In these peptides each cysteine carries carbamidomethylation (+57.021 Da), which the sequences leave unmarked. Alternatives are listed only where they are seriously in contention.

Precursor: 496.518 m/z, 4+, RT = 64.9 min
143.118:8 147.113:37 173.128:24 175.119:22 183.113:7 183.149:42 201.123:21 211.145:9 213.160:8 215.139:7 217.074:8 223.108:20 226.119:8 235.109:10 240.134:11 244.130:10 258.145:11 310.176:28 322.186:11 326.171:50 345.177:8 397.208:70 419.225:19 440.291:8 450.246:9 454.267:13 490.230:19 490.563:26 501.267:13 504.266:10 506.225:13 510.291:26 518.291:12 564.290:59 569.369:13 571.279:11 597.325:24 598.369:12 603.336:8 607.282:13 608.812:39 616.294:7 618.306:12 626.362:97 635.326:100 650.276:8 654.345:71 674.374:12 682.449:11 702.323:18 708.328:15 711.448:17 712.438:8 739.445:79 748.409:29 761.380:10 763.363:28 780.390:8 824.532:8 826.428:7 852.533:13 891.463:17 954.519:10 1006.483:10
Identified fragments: 147.113 -> y_1 +K, 310.176 -> y_2 +Y, 397.208 -> y_3 +S, 510.291 -> y_4 +I, 597.325 -> y_5 +S, 654.345 -> y_6 +G, 506.225 -> b_4, 650.276 -> b_6 +SG, 763.363 -> b_7 +L, 891.463 -> b_8 +K, 608.812 -> b_11++ +PID, 235.109 -> a_2, 240.134 -> internal-SGL-H2O, 258.145 -> internal-SGL, 326.171 -> internal-PID, 345.177 -> internal-GSIS, 454.267 -> internal-KPID
First choice: FDKDSGLKPIDIGSISYK
Confidence: near certain, 99%
Modified residues: none
Formula: C90H143N21O29
Calculated monoisotopic mass: 1982.0361 Da
Intensity explained: 34%
Bonds covered: 11 of 17
Neutral mass: 1982.043 Da
Order taken from the database: F1-D4, S5-G6, P9-D11
Likely also present: IRAVGELLANQFR (3+, m/z 496.29): 175.119 -> y_1, 322.186 -> y_2, 450.246 -> y_3, 564.290 -> y_4, 626.362 -> b_6, 635.326 -> y_5, 739.445 -> b_7, 748.409 -> y_6, 852.533 -> b_8

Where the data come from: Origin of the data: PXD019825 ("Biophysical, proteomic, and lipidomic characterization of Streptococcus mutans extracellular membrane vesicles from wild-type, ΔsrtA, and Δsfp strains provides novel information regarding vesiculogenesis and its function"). The sample material stems from Streptococcus mutans serotype C. Recorded for this sample: material: cytoplasmic membrane; medium: Terleckyj defined medium; genotype: srtA deletion. The digestion used trypsin. Instrument | Q Exactive HF.